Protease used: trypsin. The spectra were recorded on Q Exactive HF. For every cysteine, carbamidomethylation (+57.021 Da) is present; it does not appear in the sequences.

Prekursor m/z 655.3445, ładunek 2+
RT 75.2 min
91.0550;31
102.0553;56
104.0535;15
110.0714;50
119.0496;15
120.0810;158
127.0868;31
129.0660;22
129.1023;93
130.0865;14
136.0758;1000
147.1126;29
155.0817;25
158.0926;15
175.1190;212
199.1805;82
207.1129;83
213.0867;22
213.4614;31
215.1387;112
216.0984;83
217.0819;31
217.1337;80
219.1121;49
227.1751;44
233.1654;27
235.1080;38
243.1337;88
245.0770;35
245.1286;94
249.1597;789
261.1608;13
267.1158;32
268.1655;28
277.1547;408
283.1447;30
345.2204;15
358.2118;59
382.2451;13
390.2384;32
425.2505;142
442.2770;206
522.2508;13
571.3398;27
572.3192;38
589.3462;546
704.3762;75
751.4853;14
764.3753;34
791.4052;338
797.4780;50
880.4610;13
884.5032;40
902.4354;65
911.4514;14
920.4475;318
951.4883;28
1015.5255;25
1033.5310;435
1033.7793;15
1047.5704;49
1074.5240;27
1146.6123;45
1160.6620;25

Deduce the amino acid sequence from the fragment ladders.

At charge 2+, a precursor m/z of 655.3445 gives a neutral mass of 1308.674 Da.

y series, C-terminal end first, starting from the mass of water plus a proton (19.018):
y1 175.1190: +156.1012 = R
y3 345.2204: +170.1014 = a mass that would fit A + V, or G + L/I
y4 442.2770: +97.0566 = P
y5 589.3462: +147.0692 = F
y6 704.3762: +115.0300 = D
y7 791.4052: +87.0290 = S
y8 920.4475: +129.0423 = E
y9 1033.5310: +113.0835 = L/I
y10 1146.6123: +113.0813 = L/I
From the end of the y ladder to the whole peptide (MH+): 163.07 = Y

b ladder, starting at 1.007 for a proton, read from the N-terminus:
b2 277.1547: +276.1474 = a mass that would fit L/I + Y
b3 390.2384: +113.0837 = L/I

Putting the steps together: YLLESDFP<gap 170.1014>R. This is not a full sequence. Any L could be I.

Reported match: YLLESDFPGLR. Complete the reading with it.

170.1014 = GL (calculated 170.106)
Peptide mass: 1308.671 Da (calculated).

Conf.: 99%
Matched peaks: {"imm Y": 136.0758, "a2": 249.1597, "y5": 589.3462, "y9": 1033.5310, "b2": 277.1547, "y7": 791.4052, "y8": 920.4475, "y1": 175.1190, "y4": 442.2770, "imm F": 120.0810, "y4-NH3": 425.2505, "internal LE-CO": 215.1387, "internal FP": 245.1286, "internal LE": 243.1337, "internal LL-CO": 199.1805, "internal FP-CO": 217.1337, "y6": 704.3762, "y8-H2O": 902.4354, "imm E": 102.0553, "y10": 1146.6123, "internal LL": 227.1751, "y5-NH3": 572.3192, "b3": 390.2384, "internal ES": 217.0819, "internal PG-CO": 127.0868, "internal PGL": 268.1655, "y9-H2O": 1015.5255, "internal PG": 155.0817, "y3": 345.2204, "y1-NH3": 158.0926}